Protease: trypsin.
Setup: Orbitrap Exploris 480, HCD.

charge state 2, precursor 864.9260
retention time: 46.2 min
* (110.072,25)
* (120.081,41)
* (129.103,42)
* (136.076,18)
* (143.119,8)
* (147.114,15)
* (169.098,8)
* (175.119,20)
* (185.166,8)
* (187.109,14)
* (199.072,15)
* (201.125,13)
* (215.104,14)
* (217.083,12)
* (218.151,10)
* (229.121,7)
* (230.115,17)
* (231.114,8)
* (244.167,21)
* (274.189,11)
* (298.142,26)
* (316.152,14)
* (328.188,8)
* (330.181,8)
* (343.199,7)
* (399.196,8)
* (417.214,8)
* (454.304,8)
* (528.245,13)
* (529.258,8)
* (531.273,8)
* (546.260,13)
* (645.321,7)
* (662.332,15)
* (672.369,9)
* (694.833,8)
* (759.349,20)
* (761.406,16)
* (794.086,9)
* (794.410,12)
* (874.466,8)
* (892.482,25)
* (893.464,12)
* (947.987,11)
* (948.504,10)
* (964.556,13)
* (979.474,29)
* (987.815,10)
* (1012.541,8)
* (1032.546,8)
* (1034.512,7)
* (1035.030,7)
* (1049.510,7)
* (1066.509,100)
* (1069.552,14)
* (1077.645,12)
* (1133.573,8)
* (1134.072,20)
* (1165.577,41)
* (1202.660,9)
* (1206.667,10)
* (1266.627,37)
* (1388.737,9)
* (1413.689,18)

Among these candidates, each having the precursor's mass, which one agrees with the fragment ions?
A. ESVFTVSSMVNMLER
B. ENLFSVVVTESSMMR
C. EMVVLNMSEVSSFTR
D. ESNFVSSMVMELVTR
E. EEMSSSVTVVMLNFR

A
Matches (b and y ions) = 10 for A, 1 for B, 1 for C, 2 for D and 1 for E.

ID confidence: firm, 99%
Annotated peaks:
immonium F	120.081
SV-H2O internal	169.098
y1	175.119
SV internal	187.109
b2-H2O	199.072
TV internal	201.125
b2	217.083
b3-H2O	298.142
b3	316.152
b5-H2O	546.260
b6-H2O	645.321
y5	662.332
y6	761.406
y8	979.474
b10-H2O	1049.510
y9	1066.509
y10	1165.577
y11	1266.627
y12	1413.689